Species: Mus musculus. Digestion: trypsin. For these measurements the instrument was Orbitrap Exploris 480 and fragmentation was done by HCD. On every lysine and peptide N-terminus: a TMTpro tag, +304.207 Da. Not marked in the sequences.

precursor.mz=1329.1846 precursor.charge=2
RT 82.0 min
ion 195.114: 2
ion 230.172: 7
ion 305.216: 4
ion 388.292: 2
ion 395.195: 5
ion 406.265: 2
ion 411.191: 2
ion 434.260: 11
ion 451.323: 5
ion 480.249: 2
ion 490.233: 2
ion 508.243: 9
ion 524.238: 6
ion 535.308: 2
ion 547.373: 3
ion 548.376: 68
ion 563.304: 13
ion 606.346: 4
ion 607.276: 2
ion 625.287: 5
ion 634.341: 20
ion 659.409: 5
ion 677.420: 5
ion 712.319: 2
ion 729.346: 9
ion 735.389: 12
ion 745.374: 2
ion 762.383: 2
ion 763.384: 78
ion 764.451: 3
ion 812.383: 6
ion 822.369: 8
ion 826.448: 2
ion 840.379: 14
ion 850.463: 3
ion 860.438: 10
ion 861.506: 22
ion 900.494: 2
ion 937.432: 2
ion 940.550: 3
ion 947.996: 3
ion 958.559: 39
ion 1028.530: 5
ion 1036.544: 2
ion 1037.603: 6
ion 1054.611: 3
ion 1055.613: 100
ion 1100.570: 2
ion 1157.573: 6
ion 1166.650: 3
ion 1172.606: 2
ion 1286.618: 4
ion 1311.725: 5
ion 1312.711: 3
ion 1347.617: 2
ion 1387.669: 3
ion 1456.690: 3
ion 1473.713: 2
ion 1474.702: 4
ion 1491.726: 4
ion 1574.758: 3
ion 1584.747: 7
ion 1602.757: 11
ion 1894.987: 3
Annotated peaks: 451.323 [y1 +K], 548.376 [y2 +P], 677.420 [y3 +E], 764.451 [y4 +S], 861.506 [y5 +P], 958.559 [y6 +P], 1055.613 [y7 +P], 1894.987 [y15], 947.996 [y15^2], 434.260 [b1 +E], 563.304 [b2 +E], 634.341 [b3 +A], 763.384 [b4 +E], 860.438 [b5 +P], 1028.530 [b7 +PA], 1157.573 [b8 +E], 1286.618 [b9 +E], 1387.669 [b10 +T], 1474.702 [b11 +S], 1602.757 [b12 +Q], 659.409 [y3-H2O], 940.550 [y6-H2O], 1037.603 [y7-H2O], 1166.650 [y8-NH3], 745.374 [b4-H2O], 1456.690 [b11-H2O], 1584.747 [b12-H2O], 406.265 [a1], 535.308 [a2], 606.346 [a3], 735.389 [a4], 1574.758 [a12], 195.114 [int(PP)], 395.195 [int(AEPP)], 411.191 [int(PPSE)], 508.243 [int(PPPSE)], 524.238 [int(PPAEE)], 625.287 [int(PPAEET)], 305.216 [tag ion]
Call: EEAEPPAEETSQPPPSEPK, firm, 99%
Modified residues: only the fixed ones
Precursor error: +6.8 ppm
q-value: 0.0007
Protein match: Hypoxia up-regulated protein 1 (Hyou1, Q9JKR6)
Location: 624-642
Neutral mass: 2656.355 Da